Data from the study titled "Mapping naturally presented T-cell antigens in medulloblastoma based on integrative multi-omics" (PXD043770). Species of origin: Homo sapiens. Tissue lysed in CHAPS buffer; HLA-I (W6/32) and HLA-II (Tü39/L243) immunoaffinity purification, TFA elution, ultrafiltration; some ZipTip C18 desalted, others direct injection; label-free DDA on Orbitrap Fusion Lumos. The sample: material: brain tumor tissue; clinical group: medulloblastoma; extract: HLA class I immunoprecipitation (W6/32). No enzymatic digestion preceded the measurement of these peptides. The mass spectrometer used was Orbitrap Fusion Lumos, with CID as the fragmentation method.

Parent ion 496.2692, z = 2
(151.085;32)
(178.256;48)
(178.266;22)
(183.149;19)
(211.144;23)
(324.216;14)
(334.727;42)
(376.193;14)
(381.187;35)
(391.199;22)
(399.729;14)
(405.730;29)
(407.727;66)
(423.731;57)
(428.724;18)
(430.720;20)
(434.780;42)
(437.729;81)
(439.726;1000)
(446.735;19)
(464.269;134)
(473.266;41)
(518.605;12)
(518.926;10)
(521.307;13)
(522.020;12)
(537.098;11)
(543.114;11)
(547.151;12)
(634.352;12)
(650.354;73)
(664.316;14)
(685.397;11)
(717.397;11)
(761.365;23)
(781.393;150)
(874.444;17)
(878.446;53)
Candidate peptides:
1) IPMGKSM[Oxidation]LV [probable]
2) IPM[Oxidation]GKSMLV [unlikely]
The fragments leave the site open.
Calculated mass: 990.5242 Da | Precursor error: -0.4 ppm | Cleavages seen: 5 of 8 | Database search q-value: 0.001 | Measured neutral mass: 990.524 Da | Order not fixed by the main ion series: G4-M7
Marked peaks (first sequence): 650.35 y6, 781.39 y7, 391.20 y7 2+, 878.45 y8, 439.73 y8 2+, 211.14 b2, 761.37 b7, 381.19 b7 2+, 874.44 b8, 437.73 b8 2+, 717.40 y7-CH4SO, 407.73 y8-CH4SO 2+, 430.72 y8-H2O 2+, 428.72 b8-H2O 2+, 183.15 a2, 464.27 prec-CH4SO 2+